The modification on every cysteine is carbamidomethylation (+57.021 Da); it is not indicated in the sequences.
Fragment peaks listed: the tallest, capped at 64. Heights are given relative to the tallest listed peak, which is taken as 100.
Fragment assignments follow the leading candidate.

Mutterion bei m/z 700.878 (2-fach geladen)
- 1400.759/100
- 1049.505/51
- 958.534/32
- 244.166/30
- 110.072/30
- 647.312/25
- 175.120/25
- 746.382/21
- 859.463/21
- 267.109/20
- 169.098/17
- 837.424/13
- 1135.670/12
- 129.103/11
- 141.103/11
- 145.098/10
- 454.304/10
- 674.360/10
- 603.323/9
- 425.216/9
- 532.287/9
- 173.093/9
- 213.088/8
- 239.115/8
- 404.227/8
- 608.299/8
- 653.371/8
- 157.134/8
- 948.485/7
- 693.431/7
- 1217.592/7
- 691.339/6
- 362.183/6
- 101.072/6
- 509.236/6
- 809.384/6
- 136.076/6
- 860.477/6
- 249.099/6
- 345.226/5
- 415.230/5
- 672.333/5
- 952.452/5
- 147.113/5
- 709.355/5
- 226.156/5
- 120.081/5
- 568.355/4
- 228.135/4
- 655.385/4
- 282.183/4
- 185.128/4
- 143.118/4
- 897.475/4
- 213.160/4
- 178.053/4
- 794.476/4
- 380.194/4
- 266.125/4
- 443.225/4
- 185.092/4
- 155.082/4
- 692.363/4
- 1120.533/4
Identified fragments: 175.120 [y1], 404.227 [y4], 647.312 [y7], 746.382 [y8], 859.463 [y9], 958.534 [y10], 173.093 [b2], 443.225 [b6], 655.385 [b8], 155.082 [b2-18], 425.216 [b6-18], 145.098 [a2], 415.230 [a6], 692.363 [precursor-17^2+], 1400.759 [precursor], 228.135 [internal VGA]
What it could be:
- ATGGGVVLVGADSAAR 90%
Molecular formula: C58H101N19O21
Theoretical neutral mass: 1399.7419 Da
Matched intensity: 40%
Bonds covered: 7 of 15
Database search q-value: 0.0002
Protein match: STAS domain-containing protein (SRIMR7_40175, A0ABY3ZDK0)
Taxon: Streptomyces rimosus

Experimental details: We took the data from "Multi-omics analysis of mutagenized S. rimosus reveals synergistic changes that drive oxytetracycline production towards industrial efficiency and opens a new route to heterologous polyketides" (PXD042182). Organism(s): Streptomyces rimosus subsp. rimosus. Recorded for this sample: material: cells. Digestion protease: trypsin. Mass spectrometer: Q Exactive HF. Where isotope peaks gave a fragment's charge, it was converted to its singly charged m/z.